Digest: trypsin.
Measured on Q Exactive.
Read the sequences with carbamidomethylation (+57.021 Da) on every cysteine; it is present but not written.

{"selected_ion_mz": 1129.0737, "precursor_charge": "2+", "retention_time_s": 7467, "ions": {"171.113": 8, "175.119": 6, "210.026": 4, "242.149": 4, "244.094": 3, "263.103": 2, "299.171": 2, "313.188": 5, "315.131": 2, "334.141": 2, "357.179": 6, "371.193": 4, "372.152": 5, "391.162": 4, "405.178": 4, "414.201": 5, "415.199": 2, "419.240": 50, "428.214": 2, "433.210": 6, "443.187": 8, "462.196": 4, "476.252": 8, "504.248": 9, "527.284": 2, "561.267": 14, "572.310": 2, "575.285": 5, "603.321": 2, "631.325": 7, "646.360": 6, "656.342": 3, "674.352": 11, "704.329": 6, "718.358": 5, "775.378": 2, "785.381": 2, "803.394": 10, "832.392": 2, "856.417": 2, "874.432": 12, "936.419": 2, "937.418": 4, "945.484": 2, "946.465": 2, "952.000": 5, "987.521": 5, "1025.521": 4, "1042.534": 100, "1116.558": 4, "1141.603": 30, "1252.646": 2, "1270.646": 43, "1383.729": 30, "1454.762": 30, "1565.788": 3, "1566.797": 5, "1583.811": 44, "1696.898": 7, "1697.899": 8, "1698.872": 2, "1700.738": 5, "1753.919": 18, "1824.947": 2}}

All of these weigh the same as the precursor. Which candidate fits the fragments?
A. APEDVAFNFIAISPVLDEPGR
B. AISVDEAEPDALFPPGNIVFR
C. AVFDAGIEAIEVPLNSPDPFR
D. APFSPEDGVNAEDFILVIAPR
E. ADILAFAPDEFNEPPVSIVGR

Option C: AVFDAGIEAIEVPLNSPDPFR. Matched b and y ions: 1 for A, 1 for B, 24 for C, 1 for D and 1 for E.

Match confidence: almost certain, 99%
What each peak is: 1042.534 y9 | 419.240 y3 | 1583.811 y14 | 1270.646 y11 | 1383.729 y12 | 1141.603 y10 | 1454.762 y13 | 1753.919 y16 | 561.267 b6 | 874.432 b9 | 674.352 b7 | 803.394 b8 | 504.248 b5 | 476.252 a5 | 1697.899 y15 M+1 | 171.113 b2 | 631.325 y5 | 1696.898 y15 | 175.119 y1 | 433.210 b4 | 357.179 internal DAGI | 646.360 a7 | 718.358 y6 | 987.521 b10 | 1566.797 y14-NH3 | 242.149 internal AGI | 371.193 internal AGIE | 391.162 internal FDAG | 1116.558 b11 | 1025.521 y9-NH3 | 656.342 b7-H2O | 1565.788 y14-H2O | 244.094 internal DAG | 334.141 internal FDA | 415.199 b4-H2O | 832.392 y7 | 1252.646 y11-H2O | 263.103 internal FD | 856.417 b9-H2O | 1824.947 y17 | 945.484 y8 | 785.381 b8-H2O